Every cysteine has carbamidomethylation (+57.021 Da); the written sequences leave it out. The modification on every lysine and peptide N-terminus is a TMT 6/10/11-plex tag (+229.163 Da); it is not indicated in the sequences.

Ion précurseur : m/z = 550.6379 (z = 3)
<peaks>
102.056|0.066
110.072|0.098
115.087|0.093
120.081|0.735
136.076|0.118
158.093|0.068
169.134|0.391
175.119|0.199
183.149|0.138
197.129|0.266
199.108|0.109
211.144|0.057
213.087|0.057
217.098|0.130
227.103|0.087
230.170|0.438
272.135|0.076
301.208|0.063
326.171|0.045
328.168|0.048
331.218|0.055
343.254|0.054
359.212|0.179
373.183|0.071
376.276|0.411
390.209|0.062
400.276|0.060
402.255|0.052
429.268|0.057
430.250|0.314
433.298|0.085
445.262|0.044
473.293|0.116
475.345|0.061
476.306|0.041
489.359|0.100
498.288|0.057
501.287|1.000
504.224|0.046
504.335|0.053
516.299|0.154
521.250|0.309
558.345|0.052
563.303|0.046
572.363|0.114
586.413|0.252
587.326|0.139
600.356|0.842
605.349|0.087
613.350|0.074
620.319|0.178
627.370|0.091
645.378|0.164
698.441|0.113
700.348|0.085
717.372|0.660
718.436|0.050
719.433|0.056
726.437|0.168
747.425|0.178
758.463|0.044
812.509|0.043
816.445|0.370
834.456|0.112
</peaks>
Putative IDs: {"EAAVFSVPVMTNR": 0.99}
Mods: only the fixed ones | Molecular formula: C70[13C]4H121N18[15N]O21S | Measured neutral mass: 1648.892 Da
Fragment matches: 102.056 -> immonium E, 120.081 -> immonium F, 158.093 -> y1-NH3, 169.134 -> internal VP-CO, 175.119 -> y1, 197.129 -> internal VP, 230.170 -> tag ion, 272.135 -> y2-NH3, 328.168 -> internal PVM, 331.218 -> a1, 359.212 -> b1, 373.183 -> y3-NH3, 390.209 -> y3, 402.255 -> a2, 430.250 -> b2, 473.293 -> a3, 501.287 -> b3, 504.224 -> y4-NH3, 521.250 -> y4, 572.363 -> a4, 600.356 -> b4, 620.319 -> y5, 700.348 -> y6-NH3, 717.372 -> y6, 719.433 -> a5, 747.425 -> b5, 816.445 -> y7, 834.456 -> b6

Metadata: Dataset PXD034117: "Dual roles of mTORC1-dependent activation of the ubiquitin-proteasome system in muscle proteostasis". Species of origin: Mus musculus. Sample details: material: skeletal muscle. The sample was digested using trypsin. The instrument used was Q Exactive HF.